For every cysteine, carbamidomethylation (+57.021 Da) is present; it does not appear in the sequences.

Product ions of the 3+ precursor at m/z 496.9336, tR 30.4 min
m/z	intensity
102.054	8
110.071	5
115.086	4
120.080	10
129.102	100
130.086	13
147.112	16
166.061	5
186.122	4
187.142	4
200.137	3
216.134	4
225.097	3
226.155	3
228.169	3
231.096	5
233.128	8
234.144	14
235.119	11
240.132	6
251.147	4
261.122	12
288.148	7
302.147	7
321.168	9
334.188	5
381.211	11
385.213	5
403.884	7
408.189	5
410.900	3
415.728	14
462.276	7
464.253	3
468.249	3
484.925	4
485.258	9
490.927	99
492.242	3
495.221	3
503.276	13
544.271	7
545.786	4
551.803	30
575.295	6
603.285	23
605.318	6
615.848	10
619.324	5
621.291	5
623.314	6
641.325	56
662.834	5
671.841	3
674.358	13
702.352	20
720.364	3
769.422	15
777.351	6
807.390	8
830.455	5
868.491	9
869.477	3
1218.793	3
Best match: EEKPHVKPYFSK
Posterior probability: 0.99
Modifications: none | Precursor error: +1.1 ppm | From protein: Myosin light chain kinase, smooth muscle (MYLK, Q15746) | Position in protein: 1802-1813 | Species: Homo sapiens | Measured neutral mass: 1487.779 Da | Order not fixed by the main ion series: none
Matched peaks: {"129.10": "y1-H2O", "490.93": "parent-H2O 3+", "641.33": "y5", "551.80": "y9 2+", "603.29": "b5-H2O", "702.35": "b6-H2O", "147.11": "y1", "769.42": "y6", "415.73": "b7-H2O 2+", "234.14": "y2", "503.28": "y8 2+", "130.09": "y1-NH3", "261.12": "int(PY)", "381.21": "y3", "235.12": "int(PH)", "615.85": "y10 2+", "120.08": "immonium F", "321.17": "y5 2+", "868.49": "y7", "233.13": "int(PY-CO)", "102.05": "a1", "462.28": "int(KPHV)", "544.27": "y4", "302.15": "b5-H2O 2+", "623.31": "y5-H2O", "231.10": "a2", "385.21": "y6 2+", "830.46": "b7-H2O", "408.19": "int(PYF)", "619.32": "b10-H2O 2+", "662.83": "b11-H2O 2+", "110.07": "immonium H", "334.19": "int(PHV)", "621.29": "b5", "216.13": "y2-H2O", "545.79": "b9-H2O 2+", "226.16": "int(KP)", "671.84": "b11 2+", "495.22": "int(PYFS)", "720.36": "b6", "228.17": "int(VK)", "464.25": "b8-H2O 2+", "410.90": "y10 3+"}

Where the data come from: Species: Homo sapiens. The spectra were recorded with HCD fragmentation.